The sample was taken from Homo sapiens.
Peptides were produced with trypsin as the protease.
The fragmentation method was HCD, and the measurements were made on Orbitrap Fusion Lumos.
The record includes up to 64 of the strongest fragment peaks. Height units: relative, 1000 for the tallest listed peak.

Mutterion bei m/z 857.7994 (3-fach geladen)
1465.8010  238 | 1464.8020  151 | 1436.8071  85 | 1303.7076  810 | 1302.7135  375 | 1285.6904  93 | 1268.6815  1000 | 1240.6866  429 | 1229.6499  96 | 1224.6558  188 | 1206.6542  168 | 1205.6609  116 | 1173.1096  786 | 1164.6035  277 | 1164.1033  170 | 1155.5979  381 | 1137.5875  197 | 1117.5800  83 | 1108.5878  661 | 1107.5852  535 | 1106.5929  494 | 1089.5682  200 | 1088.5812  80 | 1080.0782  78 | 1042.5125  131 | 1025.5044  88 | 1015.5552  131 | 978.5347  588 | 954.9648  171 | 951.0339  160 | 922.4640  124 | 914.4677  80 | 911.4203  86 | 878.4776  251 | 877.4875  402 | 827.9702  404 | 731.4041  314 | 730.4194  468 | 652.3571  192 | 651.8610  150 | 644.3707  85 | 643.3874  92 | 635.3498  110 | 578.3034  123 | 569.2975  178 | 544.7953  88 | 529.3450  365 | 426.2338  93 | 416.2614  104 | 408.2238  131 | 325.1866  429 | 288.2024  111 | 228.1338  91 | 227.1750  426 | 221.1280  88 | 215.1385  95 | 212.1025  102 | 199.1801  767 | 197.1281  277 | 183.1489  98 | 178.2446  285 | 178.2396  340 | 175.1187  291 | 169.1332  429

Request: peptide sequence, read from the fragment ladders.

With m/z 857.7994 and charge 3+, the precursor has a neutral mass of 2570.376 Da.

From a start of water plus a proton (19.018), the y ions read from the C-terminal end:
y1 175.1187: +156.1009 = R
y2 288.2024: +113.0837 = L/I
y3 416.2614: +128.0590 = Q
y4 529.3450: +113.0836 = L/I
y5 643.3874: +114.0424 = N
y6 730.4194: +87.0320 = S
y7 877.4875: +147.0681 = F
y8 978.5347: +101.0472 = T
y9 1107.5852: +129.0505 = tentatively E
y10 1206.6542: +99.0690 = V
y11 1303.7076: +97.0534 = P
Mass difference, last y ion to MH+: 1267.68 = a gap, not read here

We read the b series from the N-terminus, starting from a proton (1.007):
b2 227.1750: +226.1677 = tentatively L/I + L/I
b ion 1155.5979: +928.4229 = a gap, not read here
b ion 1268.6815: +113.0836 = L/I
b ion 1464.8020: +196.1205 = possibly P + V (order not shown)

So far the sequence reads [gap 226.1677][gap 928.4229]LPV[gap 129.0505]TFSNLQLR, with masses in place of the unread parts. L is written for L/I.

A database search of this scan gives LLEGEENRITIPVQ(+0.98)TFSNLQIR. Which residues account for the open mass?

- LL: calculated 226.168, observed 226.1677
- EGEENRIT: calculated 928.425, observed 928.4229
- Q(+0.98): calculated 129.043, observed 129.0505
Its calculated mass is 2570.370 Da, and the precursor gives 2570.376.

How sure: 0.85
Marked peaks: 169.1332: internal-PV-CO | 175.1187: y(1)+ | 197.1281: internal-PV | 199.1801: a(2)+ | 215.1385: internal-IT | 227.1750: b(2)+ | 228.1338: internal-NL | 288.2024: y(2)+ | 416.2614: y(3)+ | 529.3450: y(4)+ | 569.2975: b(10)-H2O++ | 578.3034: b(10)++ | 643.3874: y(5)+ | 652.3571: y(11)++ | 730.4194: y(6)+ | 877.4875: y(7)+ | 951.0339: y(16)++ | 978.5347: y(8)+ | 1015.5552: y(17)++ | 1080.0782: y(18)++ | 1089.5682: y(9)-H2O+ | 1107.5852: y(9)+ | 1108.5878: y(19)++ | 1137.5875: b(10)-H2O+ | 1155.5979: b(10)+ | 1164.1033: y(20)-H2O++ | 1164.6035: y(20)-NH3++ | 1173.1096: y(20)++ | 1206.6542: y(10)+ | 1229.6499: y(21)++ | 1240.6866: a(11)+ | 1268.6815: b(11)+ | 1285.6904: y(11)-H2O+ | 1303.7076: y(11)+ | 1436.8071: a(13)+ | 1464.8020: b(13)+ | 1465.8010: b(13)+ isotope